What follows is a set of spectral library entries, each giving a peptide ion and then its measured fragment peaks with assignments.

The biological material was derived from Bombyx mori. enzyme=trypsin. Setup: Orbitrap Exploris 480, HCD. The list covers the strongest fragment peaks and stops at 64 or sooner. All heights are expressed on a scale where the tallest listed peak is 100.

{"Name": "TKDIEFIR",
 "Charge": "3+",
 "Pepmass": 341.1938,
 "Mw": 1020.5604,
 "peakList": {"435.27": [100, "y3"], "120.08": [99, "immonium F"], "175.12": [76, "y1"], "288.20": [66, "y2"], "129.10": 39, "546.30": [35, "y4-H2O"], "345.18": [31, "b3"], "215.64": 25, "233.17": [18, "internal-FI-CO"], "230.15": [17, "b2"], "458.26": [16, "b4"], "564.32": [16, "y4"], "385.21": 15, "130.05": 15, "201.12": [14, "internal-DI-CO"], "271.18": [12, "y2-NH3"], "329.22": 12, "327.17": [11, "b3-H2O"], "206.63": 11, "162.09": 10, "158.09": [10, "y1-NH3"], "147.11": 9, "136.08": 9, "456.21": 9, "257.65": 8, "272.12": 7, "430.27": [7, "a4"], "212.14": [7, "b2-H2O"], "362.20": 6, "195.11": 6, "218.14": [6, "y3++"], "130.09": 6, "792.43": [6, "y6"], "231.11": 6, "429.20": 6, "116.07": 6, "156.11": 6, "418.25": [5, "y3-NH3"], "261.16": [5, "internal-FI"], "226.12": 5, "244.13": [4, "internal-KD"], "774.42": [4, "y6-H2O"], "400.23": 4, "486.26": [4, "internal-KDIE"], "404.24": 4, "344.19": 4, "440.25": [4, "b4-H2O"], "317.22": 4, "133.06": 4, "491.28": 4, "229.12": [4, "internal-DI"], "587.31": [3, "b5"], "110.07": 3, "112.09": [3, "immonium R-NH3"], "677.40": [3, "y5"], "403.23": 3, "115.09": 3, "254.11": 3, "357.22": [3, "internal-KDI"], "199.11": 3, "281.19": 3, "204.14": 3, "159.11": 3, "393.13": 3}}
ID confidence: 99%

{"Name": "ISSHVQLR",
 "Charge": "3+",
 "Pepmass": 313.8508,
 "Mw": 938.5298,
 "peakList": {"515.33": [100, "y4"], "326.70": [92, "y5++"], "110.07": [86, "immonium H"], "416.26": [53, "y3"], "175.12": [42, "y1"], "136.08": 41, "413.73": [26, "y7++"], "652.39": [26, "y5"], "370.22": [23, "y6++"], "312.13": [21, "internal-SSH"], "129.10": 20, "225.10": [18, "internal-SH"], "120.08": 15, "209.14": [14, "internal-HV-CO"], "288.20": [14, "y2"], "147.08": [13, "internal-SS-CO"], "294.12": [13, "internal-SSH-H2O"], "242.67": 12, "462.30": 12, "237.14": [11, "internal-HV"], "276.11": 11, "147.11": 11, "129.07": 10, "311.67": 10, "115.09": 10, "158.09": [8, "y1-NH3"], "102.06": 8, "484.33": 8, "130.09": 7, "404.73": [7, "y7-H2O++"], "512.26": 7, "264.11": 7, "360.24": 6, "461.29": 6, "199.18": 6, "175.07": [6, "internal-SS"], "173.13": [6, "a2"], "271.18": [6, "y2-NH3"], "399.24": [5, "y3-NH3"], "112.09": [5, "immonium R-NH3"], "197.10": [5, "internal-SH-CO"], "185.09": 5, "387.27": 5, "359.24": 5, "262.68": 5, "528.33": 5, "157.13": 5, "228.14": [5, "internal-VQ"], "411.20": [5, "internal-SSHV"], "543.29": 5, "361.21": [4, "y6-H2O++"], "143.12": 4, "208.07": 4, "138.07": 4, "116.07": 4, "274.19": 4, "381.22": 4, "197.13": 4, "166.06": 3, "400.23": 3, "285.16": 3, "498.31": [3, "y4-NH3"], "294.18": 3, "622.33": 3}}
ID confidence: 99%

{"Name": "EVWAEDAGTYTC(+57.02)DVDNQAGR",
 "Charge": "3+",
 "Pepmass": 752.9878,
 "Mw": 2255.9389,
 "peakList": {"476.17": 100, "494.18": 58, "475.16": 49, "159.09": [39, "immonium W"], "213.16": 37, "660.31": [35, "y6"], "243.08": 34, "185.17": 32, "260.20": 26, "874.40": [25, "y8"], "466.18": 25, "407.14": 24, "201.12": [23, "a2"], "1034.44": [23, "y9"], "627.39": 22, "493.17": 21, "626.39": 20, "545.28": [19, "y5"], "1007.53": 19, "589.25": 18, "735.35": 18, "1135.48": [18, "y10"], "1193.59": 17, "759.37": [17, "y7"], "406.14": 16, "465.18": 14, "232.14": [13, "y2"], "347.23": 13, "303.18": [12, "y3"], "397.19": [11, "b3-H2O"], "511.30": 11, "790.45": 9, "1292.66": 8, "187.09": 7, "1106.56": 7, "175.12": [7, "y1"], "229.12": [6, "b2"], "276.06": 6, "387.17": [6, "internal-WAE"], "431.24": [6, "y4"], "183.11": 6, "187.11": 6, "415.20": [6, "b3"], "468.23": [5, "b4-H2O"], "377.11": [5, "internal-TC(+57.02)D"], "1276.57": 5, "1293.65": 5, "1017.41": [5, "y9-NH3"], "510.29": 5, "486.23": [4, "b4"], "502.20": [4, "internal-WAED"], "316.11": [4, "internal-AED"], "237.12": 4, "643.28": [4, "y6-NH3"], "1132.51": 4, "223.11": 4, "588.25": 4, "941.40": [4, "b9-H2O"], "573.23": 4, "235.14": 4, "1192.59": 4, "561.26": 4, "386.17": 4, "713.29": 4}}
ID confidence: 99%